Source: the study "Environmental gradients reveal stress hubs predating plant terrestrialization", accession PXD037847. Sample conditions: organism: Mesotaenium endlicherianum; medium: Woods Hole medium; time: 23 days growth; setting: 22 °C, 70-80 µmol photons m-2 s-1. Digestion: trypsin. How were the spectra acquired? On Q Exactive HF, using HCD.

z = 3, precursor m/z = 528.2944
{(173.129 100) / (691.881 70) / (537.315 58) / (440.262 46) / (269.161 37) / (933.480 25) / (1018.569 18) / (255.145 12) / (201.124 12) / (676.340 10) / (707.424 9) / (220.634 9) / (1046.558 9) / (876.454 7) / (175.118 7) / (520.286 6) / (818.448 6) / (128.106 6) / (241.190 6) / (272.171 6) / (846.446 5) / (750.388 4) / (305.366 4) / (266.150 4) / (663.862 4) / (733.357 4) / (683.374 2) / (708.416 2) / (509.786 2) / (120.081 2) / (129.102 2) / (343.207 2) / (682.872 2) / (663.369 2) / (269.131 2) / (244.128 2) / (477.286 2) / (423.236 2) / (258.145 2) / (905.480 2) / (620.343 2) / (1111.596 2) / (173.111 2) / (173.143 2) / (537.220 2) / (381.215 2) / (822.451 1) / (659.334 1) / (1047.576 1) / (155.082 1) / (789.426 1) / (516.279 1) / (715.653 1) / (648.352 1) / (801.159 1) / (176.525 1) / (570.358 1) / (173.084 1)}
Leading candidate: SIGSFRLDGIPPAPR (0.50); SLGSFRLDGIPPAPR (0.50)
Mass alone cannot separate the I and L versions.
Measured neutral mass: 1581.861 Da
Ion assignments for the leading candidate:
175.118	y1
272.171	y2
343.207	y3
440.262	y4
220.634	y4 2+
537.315	y5
269.161	y5 2+
707.424	y7
822.451	y8
663.369	y12 2+
691.881	y13 2+
201.124	b2
258.145	b3
648.352	b6
381.215	b7 2+
876.454	b8
933.480	b9
1046.558	b10
255.145	y2-NH3
423.236	y4-NH3
520.286	y5-NH3
682.872	y13-H2O 2+
683.374	y13-NH3 2+
173.129	a2
905.480	a9
1018.569	a10
266.150	int PPA
120.081	imm(F)